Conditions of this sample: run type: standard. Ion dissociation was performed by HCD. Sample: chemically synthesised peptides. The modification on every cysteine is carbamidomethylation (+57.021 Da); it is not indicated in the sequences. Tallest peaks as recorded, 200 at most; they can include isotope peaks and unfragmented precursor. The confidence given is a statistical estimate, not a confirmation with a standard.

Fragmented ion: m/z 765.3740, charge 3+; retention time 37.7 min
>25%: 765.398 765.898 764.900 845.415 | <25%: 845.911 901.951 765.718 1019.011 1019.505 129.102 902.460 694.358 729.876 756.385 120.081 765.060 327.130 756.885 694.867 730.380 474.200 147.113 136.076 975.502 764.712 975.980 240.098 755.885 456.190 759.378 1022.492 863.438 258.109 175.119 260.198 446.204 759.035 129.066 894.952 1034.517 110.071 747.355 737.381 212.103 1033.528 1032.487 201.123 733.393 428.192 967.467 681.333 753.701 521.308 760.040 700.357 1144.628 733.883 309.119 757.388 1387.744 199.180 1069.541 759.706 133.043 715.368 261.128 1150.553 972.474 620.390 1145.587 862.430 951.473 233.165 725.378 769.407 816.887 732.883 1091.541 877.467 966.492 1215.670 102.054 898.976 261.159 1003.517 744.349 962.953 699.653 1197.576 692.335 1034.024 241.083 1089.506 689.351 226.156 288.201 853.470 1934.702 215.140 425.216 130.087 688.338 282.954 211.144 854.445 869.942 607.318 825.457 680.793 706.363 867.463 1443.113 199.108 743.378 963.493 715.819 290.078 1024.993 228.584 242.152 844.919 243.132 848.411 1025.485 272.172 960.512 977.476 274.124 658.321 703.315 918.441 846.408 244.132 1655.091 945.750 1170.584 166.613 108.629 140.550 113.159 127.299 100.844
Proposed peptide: EQSFLCAAGDAGEESRVQVLK
Probability: 99%
Modifications: only the fixed ones
Molecular formula: C96H156N28O35S
Cleavages seen: 10 of 20
Residues whose order the peaks leave open: E1-Q2, C6-A7, G9-D10, G12-V19
Ion assignments: 102.054 = a1 | 120.081 = imm F | 129.102 = y1-18 | 130.087 = y1-17 | 133.043 = imm C(cam) | 147.113 = y1 | 240.098 = b2-18 | 241.083 = b2-17 | 258.109 = b2 | 260.198 = y2 | 327.130 = b3-18 | 474.200 = b4-18 | 694.358 = y13^2+ | 729.876 = y14^2+ | 730.380 = y14^2+ isotope | 756.385 = y15-18^2+ | 756.885 = y15-18^2+ isotope | 757.388 = y15-18^2+ 2nd isotope | 845.415 = y16^2+ | 845.911 = y16^2+ isotope | 846.408 = y16^2+ 2nd isotope | 901.951 = y17^2+ | 902.460 = y17^2+ isotope | 966.492 = y18-18^2+ | 975.502 = y18^2+ | 1019.011 = y19^2+ | 1019.505 = y19^2+ isotope | 1144.628 = y10 | 1215.670 = y11 | 1387.744 = y13